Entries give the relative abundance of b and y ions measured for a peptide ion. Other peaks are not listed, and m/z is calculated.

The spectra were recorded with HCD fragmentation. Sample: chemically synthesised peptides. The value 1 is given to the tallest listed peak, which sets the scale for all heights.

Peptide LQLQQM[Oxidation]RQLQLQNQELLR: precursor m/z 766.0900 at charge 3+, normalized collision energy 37
    175.119, 0.516 (y1)
    242.150, 1.000 (b2)
    355.234, 0.112 (b3)
    401.287, 0.217 (y3)
    772.431, 0.309 (y6)
    900.490, 0.443 (y7)
    971.518, 0.110 (y15++)
    1013.574, 0.444 (y8)
    1028.060, 0.222 (y16++)
    1141.632, 0.221 (y9)

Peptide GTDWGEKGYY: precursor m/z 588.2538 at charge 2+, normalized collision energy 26
    159.076, 0.170 (b2)
    182.081, 0.688 (y1)
    345.145, 0.074 (y2)
    402.166, 0.016 (y3)
    416.185, 0.010 (b8++)
    451.706, 0.065 (y7++)
    460.183, 0.094 (b4)
    509.219, 0.083 (y8++)
    517.204, 0.036 (b5)
    530.261, 0.149 (y4)
    559.743, 0.030 (y9++)
    646.247, 0.042 (b6)
    659.304, 0.107 (y5)
    716.325, 1.000 (y6)
    774.342, 0.030 (b7)
    831.363, 0.149 (b8)
    902.404, 0.438 (y7)
    994.427, 0.526 (b9)
    1017.431, 0.321 (y8)

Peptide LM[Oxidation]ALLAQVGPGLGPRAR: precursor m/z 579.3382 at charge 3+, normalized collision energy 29
    175.119, 0.012 (y1)
    261.127, 0.127 (b2)
    332.164, 0.161 (b3)
    412.248, 0.018 (y8++)
    440.759, 0.088 (y9++)
    445.248, 0.065 (b4)
    490.293, 0.057 (y10++)
    554.323, 0.125 (y11++)
    556.331, 0.004 (y5)
    558.332, 0.116 (b5)
    589.841, 0.418 (y12++)
    629.369, 0.008 (b6)
    646.383, 0.474 (y13++)
    702.925, 0.257 (y14++)
    738.444, 1.000 (y15++)
    811.962, 0.085 (y16++)
    823.490, 0.004 (y8)
    856.496, 0.005 (b8)
    880.511, 0.007 (y9)
    979.580, 0.002 (y10)

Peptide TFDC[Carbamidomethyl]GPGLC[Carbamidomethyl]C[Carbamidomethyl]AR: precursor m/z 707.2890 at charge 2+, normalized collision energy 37
    175.119, 0.276 (y1)
    246.156, 0.130 (y2)
    249.123, 0.362 (b2)
    364.150, 0.280 (b3)
    406.187, 0.192 (y3)
    417.191, 0.247 (y7++)
    445.702, 0.037 (y8++)
    566.217, 0.552 (y4)
    679.301, 0.177 (y5)
    736.323, 0.313 (y6)
    833.376, 0.983 (y7)
    890.397, 1.000 (y8)
    1050.428, 0.607 (y9)
    1165.455, 0.627 (y10)
    1312.523, 0.022 (y11)

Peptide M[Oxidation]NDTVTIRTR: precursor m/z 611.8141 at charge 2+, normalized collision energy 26
    175.119, 0.100 (y1)
    262.086, 0.050 (b2)
    276.167, 0.026 (y2)
    377.113, 0.062 (b3)
    423.761, 1.000 (y7++)
    478.160, 0.030 (b4)
    481.275, 0.050 (y8++)
    577.229, 0.022 (b5)
    646.399, 0.051 (y5)
    745.468, 0.036 (y6)
    846.516, 0.036 (y7)
    947.461, 0.026 (b8)
    1048.509, 0.066 (b9)

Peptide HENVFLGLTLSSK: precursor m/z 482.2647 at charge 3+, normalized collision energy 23
    147.113, 0.056 (y1)
    267.109, 0.015 (b2)
    268.158, 0.029 (y5++)
    314.148, 0.218 (b5++)
    321.177, 0.108 (y3)
    324.700, 0.057 (y6++)
    370.690, 0.159 (b6++)
    381.152, 0.069 (b3)
    399.201, 0.145 (b7++)
    409.753, 0.083 (y8++)
    434.261, 0.124 (y4)
    480.220, 0.828 (b4)
    506.267, 0.069 (b9++)
    535.309, 0.425 (y5)
    627.289, 0.827 (b5)
    648.393, 0.170 (y6)
    705.414, 1.000 (y7)
    740.373, 0.091 (b6)
    797.394, 0.249 (b7)
    818.498, 0.380 (y8)
    910.478, 0.021 (b8)

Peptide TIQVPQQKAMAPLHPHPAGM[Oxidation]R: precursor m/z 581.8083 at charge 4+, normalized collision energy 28
    175.119, 0.022 (y1)
    215.139, 0.271 (b2)
    343.198, 0.147 (b3)
    391.192, 0.116 (y7++)
    442.266, 0.019 (b4)
    510.599, 0.019 (y14+++)
    547.266, 0.128 (y5)
    553.285, 0.020 (y15+++)
    564.790, 0.117 (y10++)
    600.309, 0.059 (y11++)
    628.322, 1.000 (y17+++)
    649.352, 0.287 (b18+++)
    661.345, 0.338 (y18+++)
    665.829, 0.080 (y12++)
    684.325, 0.055 (y6)
    701.348, 0.137 (y13++)
    704.031, 0.604 (y19+++)
    717.371, 0.054 (b20+++)
    765.395, 0.088 (y14++)
    781.377, 0.176 (y7)
    829.424, 0.067 (y15++)
    941.980, 0.184 (y17++)

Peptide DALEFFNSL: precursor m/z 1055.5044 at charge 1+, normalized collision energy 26
    187.071, 0.072 (b2)
    219.134, 0.030 (y2)
    300.155, 0.426 (b3)
    333.177, 0.154 (y3)
    429.198, 1.000 (b4)
    480.245, 0.209 (y4)
    576.266, 0.924 (b5)
    627.314, 0.343 (y5)
    723.335, 0.537 (b6)
    756.356, 0.097 (y6)
    837.378, 0.143 (b7)
    869.440, 0.055 (y7)
    924.410, 0.400 (b8)

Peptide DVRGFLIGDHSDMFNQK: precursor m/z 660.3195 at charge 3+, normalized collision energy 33
    147.113, 0.287 (y1)
    195.111, 0.017 (y3++)
    215.103, 0.012 (b2)
    275.171, 0.091 (y2)
    371.204, 0.061 (b3)
    389.214, 0.107 (y3)
    428.225, 0.018 (b4)
    503.724, 0.142 (y8++)
    536.283, 0.083 (y4)
    555.788, 0.144 (b10++)
    561.238, 0.015 (y9++)
    575.294, 0.162 (b5)
    589.748, 0.065 (y10++)
    599.304, 0.304 (b11++)
    656.818, 1.000 (b12++)
    667.323, 0.106 (y5)
    688.378, 0.365 (b6)
    722.338, 0.385 (b13++)
    782.350, 0.178 (y6)
    795.872, 0.238 (b14++)
    801.462, 0.204 (b7)
    852.894, 0.201 (b15++)
    858.483, 0.218 (b8)
    869.382, 0.301 (y7)
    916.923, 0.049 (b16++)
    973.510, 0.630 (b9)
    1006.441, 0.048 (y8)
    1178.490, 0.061 (y10)
    1312.628, 0.018 (b12)

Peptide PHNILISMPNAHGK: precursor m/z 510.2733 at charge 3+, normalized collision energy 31
    147.113, 0.216 (y1)
    204.134, 0.068 (y2)
    235.119, 0.138 (b2)
    288.169, 0.029 (b5++)
    312.167, 0.294 (y6++)
    341.193, 0.109 (y3)
    349.162, 0.098 (b3)
    388.227, 0.029 (b7++)
    412.230, 0.089 (y4)
    462.246, 0.392 (b4)
    526.273, 0.104 (y5)
    575.330, 0.401 (b5)
    623.326, 1.000 (y6)
    663.343, 0.018 (b12++)
    688.414, 0.111 (b6)
    716.380, 0.057 (y13++)
    754.366, 0.106 (y7)
    775.446, 0.152 (b7)
    841.398, 0.265 (y8)
    954.483, 0.045 (y9)

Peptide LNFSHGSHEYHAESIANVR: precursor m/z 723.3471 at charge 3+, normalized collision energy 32
    175.119, 0.175 (y1)
    228.134, 0.546 (b2)
    375.203, 0.094 (b3)
    388.230, 0.073 (y3)
    459.267, 0.126 (y4)
    498.765, 0.552 (y9++)
    505.228, 0.121 (b9++)
    572.352, 0.123 (y5)
    580.296, 0.256 (y10++)
    586.760, 0.079 (b10++)
    655.289, 0.357 (b11++)
    659.383, 0.186 (y6)
    690.808, 0.129 (b12++)
    713.347, 0.157 (y12++)
    755.329, 0.120 (b13++)
    756.863, 0.158 (y13++)
    785.374, 0.605 (y14++)
    788.426, 0.719 (y7)
    853.903, 0.499 (y15++)
    859.463, 1.000 (y8)
    880.406, 0.129 (b8)
    897.419, 0.429 (y16++)
    970.954, 0.334 (y17++)
    996.522, 0.335 (y9)
    1009.449, 0.236 (b9)
    1027.975, 0.103 (y18++)
    1159.585, 0.132 (y10)
    1172.512, 0.238 (b10)
    1288.628, 0.109 (y11)